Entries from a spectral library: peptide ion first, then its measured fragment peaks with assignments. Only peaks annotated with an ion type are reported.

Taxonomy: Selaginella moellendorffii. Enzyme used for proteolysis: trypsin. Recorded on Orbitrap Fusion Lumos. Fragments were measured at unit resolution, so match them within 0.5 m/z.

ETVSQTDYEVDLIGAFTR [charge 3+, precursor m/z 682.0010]
423.43 18 y3
494.45 25 y4
551.46 100 y5
552.43 28 y5 isotope
642.65 11 y11++
646.61 10 b6 or y6-H2O
664.62 55 y6
665.73 24 y6 isotope
691.08 39 b12++
738.69 14 b13-H2O++
747.74 91 b13++
776.23 44 b14++
777.68 8 y7
811.87 23 b15++
892.78 17 y8
935.93 14 b17++
1053.72 10 b9
1267.84 21 b11
1268.81 11 b11 isotope
Certainty: near certain